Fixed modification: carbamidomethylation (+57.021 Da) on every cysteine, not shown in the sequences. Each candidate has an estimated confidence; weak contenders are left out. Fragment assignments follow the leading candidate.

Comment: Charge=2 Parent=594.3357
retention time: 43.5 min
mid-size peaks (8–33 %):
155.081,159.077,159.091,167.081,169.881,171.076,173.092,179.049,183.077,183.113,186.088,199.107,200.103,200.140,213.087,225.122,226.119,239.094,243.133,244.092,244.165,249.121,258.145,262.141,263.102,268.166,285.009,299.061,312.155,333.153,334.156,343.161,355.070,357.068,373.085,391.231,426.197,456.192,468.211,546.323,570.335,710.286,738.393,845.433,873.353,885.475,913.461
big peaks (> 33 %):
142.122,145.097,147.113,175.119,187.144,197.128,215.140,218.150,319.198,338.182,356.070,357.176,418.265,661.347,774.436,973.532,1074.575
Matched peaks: 197.13 -> b2-H2O | 147.11 -> y1 | 187.14 -> a2 | 215.14 -> b2 | 774.44 -> y7 | 661.35 -> y6 | 319.20 -> y3 | 973.53 -> y9 | 357.18 -> internal-QLD | 145.10 -> internal-TA-CO | 418.27 -> y4 | 218.15 -> y2 | 1074.58 -> y10 | 200.10 -> internal-AQ | 268.17 -> b3-H2O | 885.48 -> y8-NH3 | 546.32 -> y5 | 173.09 -> internal-TA | 244.09 -> internal-DQ | 155.08 -> internal-TA-H2O | 343.16 -> internal-DQV | 200.14 -> y2-H2O
Potential peptides: {"ITAQLDQVTAK": "99%"}
Modifications: none
Elemental formula: C51H90N14O18
Monoisotopic mass: 1186.6558 Da
Cleavages seen: 9 of 10
Neutral mass: 1186.657 Da
Residues the ladder does not order: A3-Q4

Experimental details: Species: Equus caballus. enzyme=trypsin. MS2 fragmentation method: HCD.